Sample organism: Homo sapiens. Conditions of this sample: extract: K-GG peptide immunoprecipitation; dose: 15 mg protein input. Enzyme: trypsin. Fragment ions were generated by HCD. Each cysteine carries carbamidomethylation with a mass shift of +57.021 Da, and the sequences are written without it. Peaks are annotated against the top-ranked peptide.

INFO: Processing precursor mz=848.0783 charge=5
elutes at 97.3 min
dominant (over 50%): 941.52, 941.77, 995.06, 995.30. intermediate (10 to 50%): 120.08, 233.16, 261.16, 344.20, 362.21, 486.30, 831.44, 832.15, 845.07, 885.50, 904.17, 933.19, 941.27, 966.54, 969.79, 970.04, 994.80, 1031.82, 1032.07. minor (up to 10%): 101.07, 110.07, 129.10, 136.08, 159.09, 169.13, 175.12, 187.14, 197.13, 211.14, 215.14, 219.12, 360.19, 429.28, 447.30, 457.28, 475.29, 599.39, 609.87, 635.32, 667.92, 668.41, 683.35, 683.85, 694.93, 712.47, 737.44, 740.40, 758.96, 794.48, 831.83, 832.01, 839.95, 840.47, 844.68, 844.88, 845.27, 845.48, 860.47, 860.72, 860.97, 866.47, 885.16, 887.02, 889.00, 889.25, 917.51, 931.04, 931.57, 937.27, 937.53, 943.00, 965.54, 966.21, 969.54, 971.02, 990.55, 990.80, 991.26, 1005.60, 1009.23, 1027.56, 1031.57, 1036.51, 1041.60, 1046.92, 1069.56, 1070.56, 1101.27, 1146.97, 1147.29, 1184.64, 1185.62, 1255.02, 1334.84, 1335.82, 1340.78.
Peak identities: y1 +R (175.12), y10++ (609.87), y12++ +GL (694.93), y13++ +Q (758.96), y14++ +A (794.48), y24+++ (831.83), y25+++ +C (885.16), y26+++ +G (904.17), y27+++ +S (933.19), y28+++ +V (966.21), y29+++ +E (1009.23), y30+++ +L (1046.92), y31+++ +Y (1101.27), y32+++ +H (1146.97), y33+++ +L (1184.64), b2 +LF (261.16), b3 +T (362.21), b4 +L (475.29), b11 (1340.78), b3-H2O (344.20), b4-H2O (457.28), b19-NH3++ (1070.56), a2 (233.16), a4 (447.30), precursor-NH3^5 (844.68), Q immonium (101.07), H immonium (110.07), F immonium (120.08), Y immonium (136.08), precursor-NH3^5 13C (844.88), precursor-NH3^5 13C2 (845.07), precursor-NH3^5 13C3 (845.27), y25+++ 13C (885.50), y28+++ 13C (966.54)
Sequences that fit:
- LFTLPLLHYLEVSGCGSLRAPGPGLAQGLPQLHSLVLRR [90%]
Elemental formula: C193H315N55O50S
Backbone bonds with an ion: 18 of 38
Organism: Homo sapiens
Stretches of unproven order: L1-F2, P5-L6, G16-L25, G28-L29, P30-R38